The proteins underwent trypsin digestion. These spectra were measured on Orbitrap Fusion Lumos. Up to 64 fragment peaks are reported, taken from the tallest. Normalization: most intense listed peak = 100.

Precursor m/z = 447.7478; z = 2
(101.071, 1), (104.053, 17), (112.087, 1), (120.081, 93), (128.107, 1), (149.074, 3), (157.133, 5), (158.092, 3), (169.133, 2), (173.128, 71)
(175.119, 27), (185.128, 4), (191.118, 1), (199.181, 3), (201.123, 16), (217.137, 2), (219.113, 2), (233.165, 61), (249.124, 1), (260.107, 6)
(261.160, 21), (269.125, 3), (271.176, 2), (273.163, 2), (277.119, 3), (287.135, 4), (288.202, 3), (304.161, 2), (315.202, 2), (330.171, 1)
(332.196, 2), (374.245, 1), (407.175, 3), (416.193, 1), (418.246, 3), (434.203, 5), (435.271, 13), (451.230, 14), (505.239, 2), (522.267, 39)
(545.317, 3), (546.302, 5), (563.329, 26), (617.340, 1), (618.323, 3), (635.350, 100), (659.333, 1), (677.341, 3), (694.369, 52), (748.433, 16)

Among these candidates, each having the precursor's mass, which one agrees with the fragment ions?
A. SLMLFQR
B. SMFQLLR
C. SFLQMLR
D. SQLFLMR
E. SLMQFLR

E, peptide SLMQFLR. Matched b and y ion counts: 4 for A, 2 for B, 2 for C, 1 for D and 6 for E.

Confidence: secure, 99%
Fragment assignments: 101.07: immonium Q, 104.05: immonium M, 112.09: immonium R-17, 120.08: immonium F, 158.09: y1-17, 173.13: a2, 175.12: y1, 201.12: b2, 233.17: int(FL-28), 260.11: int(MQ), 261.16: int(FL), 271.18: y2-17, 288.20: y2, 407.18: int(MQF), 418.25: y3-17, 435.27: y3, 545.32: y4-18, 546.30: y4-17, 563.33: y4, 677.34: y5-17, 694.37: y5